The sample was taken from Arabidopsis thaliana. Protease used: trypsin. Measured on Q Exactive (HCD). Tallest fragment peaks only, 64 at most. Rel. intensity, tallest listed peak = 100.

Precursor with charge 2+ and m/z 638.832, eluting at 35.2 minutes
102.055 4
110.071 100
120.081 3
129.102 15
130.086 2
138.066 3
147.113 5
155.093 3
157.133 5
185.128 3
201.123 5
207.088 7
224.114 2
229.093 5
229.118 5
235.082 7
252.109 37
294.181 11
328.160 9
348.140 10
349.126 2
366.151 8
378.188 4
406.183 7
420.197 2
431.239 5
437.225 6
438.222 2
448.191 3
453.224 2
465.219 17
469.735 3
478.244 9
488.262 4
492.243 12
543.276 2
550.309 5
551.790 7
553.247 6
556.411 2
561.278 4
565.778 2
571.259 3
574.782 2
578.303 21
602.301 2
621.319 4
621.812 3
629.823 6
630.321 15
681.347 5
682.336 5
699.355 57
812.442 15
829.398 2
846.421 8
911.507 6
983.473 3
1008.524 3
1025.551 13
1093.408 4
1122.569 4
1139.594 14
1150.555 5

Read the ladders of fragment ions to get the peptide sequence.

The uncharged mass of the precursor at m/z 638.832 (2+) is 1275.649 Da.

y ions: C-terminus first, starting mass water plus a proton (19.018):
y1 147.113: +128.095 = K
y2 294.181: +147.068 = F
y3 431.239: +137.058 = H
y4 488.262: +57.023 = G
y5 602.301: +114.039 = N
y6 699.355: +97.054 = P
y7 812.442: +113.087 = L/I
y8 911.507: +99.065 = V
y9 1025.551: +114.044 = N
y10 1139.594: +114.043 = N
The gap from the last y ion to the whole peptide (MH+) is 137.06, which corresponds to H

b series, read from the N-terminus, starting from a proton (1.007):
b2 252.109: +251.102 = a mass that would fit H + N
b3 366.151: +114.042 = N
b4 465.219: +99.068 = V
b5 578.303: +113.084 = L/I
b? 846.421: +268.118 = a mass that would fit H + M
b? 983.473: +137.052 = H
Difference between MH+ less water and the last b ion: 275.17 = a mass that would fit F + K

The matching peptide is HNNVIPNGHFK; 1275.647 Da is its calculated mass. The mass differences alone cannot distinguish L from I.

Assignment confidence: 0.99
Ion assignments: 110.071 -> imm. H | 120.081 -> imm. F | 129.102 -> y1-H2O | 130.086 -> y1-NH3 | 147.113 -> y1 | 224.114 -> a2 | 229.093 -> internal NN | 235.082 -> b2-NH3 | 252.109 -> b2 | 294.181 -> y2 | 328.160 -> internal NNV | 348.140 -> b3-H2O | 349.126 -> b3-NH3 | 366.151 -> b3 | 406.183 -> internal PNGH | 431.239 -> y3 | 437.225 -> a4 | 448.191 -> b4-NH3 | 465.219 -> b4 | 488.262 -> y4 | 492.243 -> b9++ | 550.309 -> a5 | 553.247 -> internal PNGHF | 561.278 -> b5-NH3 | 565.778 -> b10++ | 578.303 -> b5 | 602.301 -> y5 | 629.823 -> precursor-H2O++ | 630.321 -> precursor-NH3++ | 682.336 -> y6-NH3 | 699.355 -> y6 | 812.442 -> y7 | 829.398 -> b8-NH3 | 846.421 -> b8 | 911.507 -> y8 | 983.473 -> b9 | 1008.524 -> y9-NH3 | 1025.551 -> y9 | 1122.569 -> y10-NH3 | 1139.594 -> y10